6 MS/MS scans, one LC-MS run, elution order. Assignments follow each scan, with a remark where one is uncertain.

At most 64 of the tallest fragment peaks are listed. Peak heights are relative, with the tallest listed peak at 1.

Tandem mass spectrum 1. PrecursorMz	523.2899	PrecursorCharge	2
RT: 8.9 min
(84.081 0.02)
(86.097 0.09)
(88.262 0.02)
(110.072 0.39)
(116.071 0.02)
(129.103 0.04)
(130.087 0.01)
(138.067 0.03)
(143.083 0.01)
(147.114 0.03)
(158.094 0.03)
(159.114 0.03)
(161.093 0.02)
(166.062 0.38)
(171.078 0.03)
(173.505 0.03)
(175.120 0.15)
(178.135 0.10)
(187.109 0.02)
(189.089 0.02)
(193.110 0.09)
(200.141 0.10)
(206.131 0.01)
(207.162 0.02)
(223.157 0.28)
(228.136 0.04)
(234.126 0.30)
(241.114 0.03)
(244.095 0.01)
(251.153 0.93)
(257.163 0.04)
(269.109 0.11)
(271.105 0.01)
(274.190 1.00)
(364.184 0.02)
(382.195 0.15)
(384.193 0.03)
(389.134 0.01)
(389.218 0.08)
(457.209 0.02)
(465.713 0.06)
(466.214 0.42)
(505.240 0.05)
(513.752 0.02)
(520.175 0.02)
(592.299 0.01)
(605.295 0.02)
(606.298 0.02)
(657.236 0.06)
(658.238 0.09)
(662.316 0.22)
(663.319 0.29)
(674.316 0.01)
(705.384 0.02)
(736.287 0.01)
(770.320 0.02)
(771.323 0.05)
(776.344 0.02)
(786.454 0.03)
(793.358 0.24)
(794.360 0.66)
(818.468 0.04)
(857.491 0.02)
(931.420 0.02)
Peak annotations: 147.114 is y1 +K; 786.454 is y9; 857.491 is y10 +A; 189.089 is b2 +ST; 129.103 is y1-H2O; 130.087 is y1-NH3; 257.163 is y2-H2O; 171.078 is b2-H2O; 161.093 is a2; 84.081 is imm(K-NH3); 86.097 is imm(L/I)
Matches:
1. STAGGGGIGLQK, probability 0.55
2. something else, probability 0.45
Neutral mass: 1044.565 Da

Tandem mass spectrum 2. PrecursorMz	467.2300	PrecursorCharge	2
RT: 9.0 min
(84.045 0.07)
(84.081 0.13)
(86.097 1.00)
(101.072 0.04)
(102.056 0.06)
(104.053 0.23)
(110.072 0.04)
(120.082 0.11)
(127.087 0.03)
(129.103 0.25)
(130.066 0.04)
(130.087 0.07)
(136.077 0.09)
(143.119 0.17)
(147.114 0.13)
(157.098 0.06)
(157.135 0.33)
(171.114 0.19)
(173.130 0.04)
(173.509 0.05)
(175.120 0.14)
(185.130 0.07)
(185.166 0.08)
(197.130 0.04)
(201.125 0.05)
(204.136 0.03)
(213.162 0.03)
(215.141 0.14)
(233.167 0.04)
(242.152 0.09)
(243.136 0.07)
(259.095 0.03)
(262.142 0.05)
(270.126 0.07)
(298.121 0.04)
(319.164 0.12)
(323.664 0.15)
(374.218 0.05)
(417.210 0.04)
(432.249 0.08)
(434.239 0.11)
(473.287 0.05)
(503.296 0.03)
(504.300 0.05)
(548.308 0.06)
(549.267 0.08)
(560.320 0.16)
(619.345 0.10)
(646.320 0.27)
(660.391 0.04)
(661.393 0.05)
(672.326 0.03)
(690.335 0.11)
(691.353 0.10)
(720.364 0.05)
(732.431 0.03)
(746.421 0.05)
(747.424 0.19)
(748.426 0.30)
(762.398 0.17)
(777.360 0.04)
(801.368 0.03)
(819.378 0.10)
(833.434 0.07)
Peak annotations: 175.120 is y1 +R; 434.239 is y4 +GTT; 549.267 is y5 +D; 646.320 is y6 +P; 323.664 is y6^2; 777.360 is y7 +M; 157.098 is b2 +GV; 417.210 is y4-NH3; 270.126 is b3-H2O; 129.103 is a2; 104.053 is imm(M)
Matches:
1. GVMPDGTTR, probability 0.99
Modifications: none; Monoisotopic mass: 932.4386 Da; Neutral mass: 932.445 Da; Order taken from the database: G1-V2, G6-T8

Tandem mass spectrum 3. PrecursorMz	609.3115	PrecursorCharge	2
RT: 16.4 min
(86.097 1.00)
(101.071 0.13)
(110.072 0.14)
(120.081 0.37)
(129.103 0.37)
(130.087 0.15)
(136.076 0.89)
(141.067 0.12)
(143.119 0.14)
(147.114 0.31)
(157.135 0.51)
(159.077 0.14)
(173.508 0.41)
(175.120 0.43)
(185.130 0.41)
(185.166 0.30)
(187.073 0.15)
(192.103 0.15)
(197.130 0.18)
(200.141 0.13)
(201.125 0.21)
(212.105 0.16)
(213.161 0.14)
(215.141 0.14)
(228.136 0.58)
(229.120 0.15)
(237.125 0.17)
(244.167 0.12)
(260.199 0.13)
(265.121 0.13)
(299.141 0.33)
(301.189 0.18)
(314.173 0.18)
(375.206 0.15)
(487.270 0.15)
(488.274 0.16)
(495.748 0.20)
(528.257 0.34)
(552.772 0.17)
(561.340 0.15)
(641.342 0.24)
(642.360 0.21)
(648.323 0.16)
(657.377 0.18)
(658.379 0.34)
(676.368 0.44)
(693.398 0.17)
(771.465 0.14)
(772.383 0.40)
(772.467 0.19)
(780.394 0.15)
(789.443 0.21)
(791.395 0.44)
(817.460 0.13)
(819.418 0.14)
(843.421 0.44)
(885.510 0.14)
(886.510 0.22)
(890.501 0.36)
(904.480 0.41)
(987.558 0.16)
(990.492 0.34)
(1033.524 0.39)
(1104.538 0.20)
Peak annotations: 175.120 is y1 +R; 528.257 is y4 +HTD; 641.342 is y5 +I; 772.383 is y6 +M; 843.421 is y7 +A; 990.492 is y8 +F; 495.748 is y8^2; 1104.538 is y9 +N; 552.772 is y9^2; 228.136 is b2 +IN; 375.206 is b3 +F; 200.141 is a2; 86.097 is imm(L/I); 110.072 is imm(H); 120.081 is imm(F)
Matches:
1. INFAMIHTDR, probability 0.99
Modifications: none; Monoisotopic mass: 1216.6023 Da; Neutral mass: 1216.608 Da; Order taken from the database: H7-D9

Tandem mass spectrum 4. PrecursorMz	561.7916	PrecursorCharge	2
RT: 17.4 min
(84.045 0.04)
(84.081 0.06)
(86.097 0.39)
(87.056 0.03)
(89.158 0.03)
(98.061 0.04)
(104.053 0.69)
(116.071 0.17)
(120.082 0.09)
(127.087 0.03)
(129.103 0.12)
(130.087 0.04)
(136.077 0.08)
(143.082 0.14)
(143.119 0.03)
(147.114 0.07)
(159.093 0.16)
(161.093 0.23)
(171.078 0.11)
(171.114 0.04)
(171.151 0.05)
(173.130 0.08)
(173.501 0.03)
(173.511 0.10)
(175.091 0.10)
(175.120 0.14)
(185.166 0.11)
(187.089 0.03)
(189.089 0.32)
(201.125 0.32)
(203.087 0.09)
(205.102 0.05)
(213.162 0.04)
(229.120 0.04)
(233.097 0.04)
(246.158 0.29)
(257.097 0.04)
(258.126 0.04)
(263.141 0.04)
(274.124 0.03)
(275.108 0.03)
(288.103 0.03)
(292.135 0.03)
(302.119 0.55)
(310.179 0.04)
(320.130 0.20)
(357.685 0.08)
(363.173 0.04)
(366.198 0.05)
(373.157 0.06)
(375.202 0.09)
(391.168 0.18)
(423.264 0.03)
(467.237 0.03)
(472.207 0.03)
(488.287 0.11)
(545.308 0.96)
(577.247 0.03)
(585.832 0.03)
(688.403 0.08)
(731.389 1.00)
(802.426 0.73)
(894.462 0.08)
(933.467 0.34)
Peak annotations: 147.114 is y1 +K; 310.179 is y2 +Y; 423.264 is y3 +L; 894.462 is y7; 229.120 is b2 +DI; 472.207 is b4 +NE; 129.103 is y1-H2O; 130.087 is y1-NH3; 201.125 is a2; 84.045 is imm(E-H2O); 84.081 is imm(K-NH3); 86.097 is imm(L/I); 87.056 is imm(N); 136.077 is imm(Y)
Matches:
1. DINEDILYK, probability 0.90
Modifications: none; Monoisotopic mass: 1121.5605 Da; Neutral mass: 1121.569 Da; Order taken from the database: D1-I2, N3-E4, D5-I6

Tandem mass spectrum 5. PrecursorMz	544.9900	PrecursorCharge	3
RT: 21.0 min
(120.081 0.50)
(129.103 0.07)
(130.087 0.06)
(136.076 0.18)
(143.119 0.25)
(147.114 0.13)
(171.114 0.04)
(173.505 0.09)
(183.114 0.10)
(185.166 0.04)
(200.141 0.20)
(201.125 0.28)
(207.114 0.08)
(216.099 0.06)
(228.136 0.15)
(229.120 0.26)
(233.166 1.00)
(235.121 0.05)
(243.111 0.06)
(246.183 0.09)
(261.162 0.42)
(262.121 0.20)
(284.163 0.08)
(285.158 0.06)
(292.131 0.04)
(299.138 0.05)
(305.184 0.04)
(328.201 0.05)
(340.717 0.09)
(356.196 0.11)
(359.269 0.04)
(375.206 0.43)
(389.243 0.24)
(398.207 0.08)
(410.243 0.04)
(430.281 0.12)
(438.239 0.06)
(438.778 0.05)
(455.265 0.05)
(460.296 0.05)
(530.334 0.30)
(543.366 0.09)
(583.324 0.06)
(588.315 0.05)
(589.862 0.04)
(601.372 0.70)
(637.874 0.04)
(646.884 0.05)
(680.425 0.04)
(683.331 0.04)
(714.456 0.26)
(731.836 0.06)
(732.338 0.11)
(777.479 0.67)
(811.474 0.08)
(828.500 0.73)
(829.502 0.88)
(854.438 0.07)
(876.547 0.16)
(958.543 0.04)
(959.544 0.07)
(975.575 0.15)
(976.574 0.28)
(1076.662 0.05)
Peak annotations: 430.281 is y4; 543.366 is y5 +I; 680.425 is y6 +H; 340.717 is y6^2; 777.479 is y7 +P; 389.243 is y7^2; 876.547 is y8 +V; 438.778 is y8^2; 1076.662 is y10 +TV; 229.120 is b2 +ID; 637.874 is y12-NH3^2; 438.239 is b4-H2O; 201.125 is a2
Matches:
1. IDLNTTVVPHIVVGR, probability 0.99
Modifications: none; Monoisotopic mass: 1631.9359 Da; Neutral mass: 1631.948 Da; Order taken from the database: I1-D2, L3-T5, T6-V7, V12-R15

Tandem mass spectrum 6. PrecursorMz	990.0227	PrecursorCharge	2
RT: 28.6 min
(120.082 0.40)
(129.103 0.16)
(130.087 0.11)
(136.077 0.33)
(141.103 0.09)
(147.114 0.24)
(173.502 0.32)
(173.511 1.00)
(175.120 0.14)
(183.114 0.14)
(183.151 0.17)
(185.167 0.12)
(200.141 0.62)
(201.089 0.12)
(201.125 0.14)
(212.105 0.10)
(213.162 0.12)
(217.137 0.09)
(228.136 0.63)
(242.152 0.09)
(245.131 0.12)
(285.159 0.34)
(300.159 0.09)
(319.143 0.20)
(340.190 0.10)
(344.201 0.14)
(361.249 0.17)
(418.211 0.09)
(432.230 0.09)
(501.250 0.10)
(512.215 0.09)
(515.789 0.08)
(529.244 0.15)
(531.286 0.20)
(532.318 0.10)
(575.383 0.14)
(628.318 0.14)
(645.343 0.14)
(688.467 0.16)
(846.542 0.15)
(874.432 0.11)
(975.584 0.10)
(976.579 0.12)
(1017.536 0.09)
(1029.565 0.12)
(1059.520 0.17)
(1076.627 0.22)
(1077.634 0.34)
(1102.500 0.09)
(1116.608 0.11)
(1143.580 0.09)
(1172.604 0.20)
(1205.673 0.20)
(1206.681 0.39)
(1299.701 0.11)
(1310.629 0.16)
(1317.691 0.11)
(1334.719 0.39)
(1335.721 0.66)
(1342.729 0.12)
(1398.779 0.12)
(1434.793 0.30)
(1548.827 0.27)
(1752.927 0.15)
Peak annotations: 147.114 is y1 +K; 361.249 is y3 +TL; 575.383 is y5 +TL; 688.467 is y6 +L; 846.542 is y8 +SA; 975.584 is y9 +E; 1076.627 is y10 +T; 1205.673 is y11 +E; 1334.719 is y12 +E; 228.136 is b2 +NI; 285.159 is b3 +G; 432.230 is b4 +F; 645.343 is b6 +NV; 129.103 is y1-H2O; 130.087 is y1-NH3; 1317.691 is y12-NH3; 529.244 is b5-NH3; 628.318 is b6-NH3; 200.141 is a2; 319.143 is int. GFN; 418.211 is int. GFNV; 120.082 is imm(F)
Matches:
1. NIGFNVEETESALTLTLK, probability 0.99
Modifications: none; Monoisotopic mass: 1978.0259 Da; Neutral mass: 1978.031 Da; Order taken from the database: N1-I2, N5-V6, S11-A12, T14-L15, T16-L17

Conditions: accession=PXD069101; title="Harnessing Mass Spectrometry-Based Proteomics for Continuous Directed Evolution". Sample source (organism): Saccharomyces cerevisiae. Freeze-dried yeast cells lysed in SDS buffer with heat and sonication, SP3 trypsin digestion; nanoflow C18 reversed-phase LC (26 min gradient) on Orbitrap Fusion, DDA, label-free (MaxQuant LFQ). Sample conditions: method: nano C18 LC, Orbitrap Fusion DDA, label-free. Proteins were cut into peptides with trypsin. Dissociation method: HCD.